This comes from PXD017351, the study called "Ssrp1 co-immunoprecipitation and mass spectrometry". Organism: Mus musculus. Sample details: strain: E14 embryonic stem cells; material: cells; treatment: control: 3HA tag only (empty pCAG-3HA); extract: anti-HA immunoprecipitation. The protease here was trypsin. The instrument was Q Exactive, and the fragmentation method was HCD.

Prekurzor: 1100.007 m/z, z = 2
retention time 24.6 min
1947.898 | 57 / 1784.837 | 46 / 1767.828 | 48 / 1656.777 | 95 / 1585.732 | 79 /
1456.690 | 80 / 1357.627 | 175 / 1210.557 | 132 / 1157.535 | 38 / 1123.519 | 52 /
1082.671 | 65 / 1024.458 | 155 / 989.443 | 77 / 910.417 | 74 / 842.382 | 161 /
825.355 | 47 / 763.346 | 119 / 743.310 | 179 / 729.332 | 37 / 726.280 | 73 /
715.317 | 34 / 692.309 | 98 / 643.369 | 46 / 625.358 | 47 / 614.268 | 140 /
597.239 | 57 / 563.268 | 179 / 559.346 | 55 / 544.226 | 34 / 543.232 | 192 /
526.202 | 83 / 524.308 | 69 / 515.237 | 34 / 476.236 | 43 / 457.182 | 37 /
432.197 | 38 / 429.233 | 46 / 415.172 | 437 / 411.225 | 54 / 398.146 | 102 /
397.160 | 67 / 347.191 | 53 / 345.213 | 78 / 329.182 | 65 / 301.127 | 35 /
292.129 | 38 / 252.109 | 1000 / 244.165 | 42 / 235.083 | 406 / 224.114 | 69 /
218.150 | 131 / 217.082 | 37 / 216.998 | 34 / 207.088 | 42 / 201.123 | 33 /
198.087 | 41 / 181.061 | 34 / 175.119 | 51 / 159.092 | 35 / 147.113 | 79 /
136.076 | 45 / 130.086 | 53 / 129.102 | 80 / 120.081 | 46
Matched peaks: y1 = 147.113, y2 = 218.150, y3 = 347.191, y4 = 476.236, y5 = 563.268, y6 = 692.309, y7 = 763.346, y8 = 910.417, y9 = 1024.458, y10 = 1123.519, y11 = 1210.557, y12 = 1357.627, y13 = 1456.690, y14 = 1585.732, y15 = 1656.777, y16 = 1784.837, y17 = 1947.898, b2 = 252.109, b3 = 415.172, b4 = 543.232, b5 = 614.268, b6 = 743.310, b7 = 842.382, b8 = 989.443, y1-H2O = 129.102, y1-NH3 = 130.086, y2-NH3 = 201.123, y3-H2O = 329.182, b2-NH3 = 235.083, b3-H2O = 397.160, b3-NH3 = 398.146, b4-NH3 = 526.202, b5-NH3 = 597.239, b6-NH3 = 726.280, b7-NH3 = 825.355, b10-H2O = 1157.535, a2 = 224.114, a4 = 515.237, a6 = 715.317, int(ES) = 217.082, int(YQ) = 292.129, int(HY) = 301.127, imm(F) = 120.081, imm(Y) = 136.076
Call: NHYQAEVFSVNFAESEEAK - 99%
Modified residues: none; Molecular formula: C97H139N25O34; Theoretical neutral mass: 2197.9916 Da; Explained intensity: 85%; Stretches of unproven order: N1-H2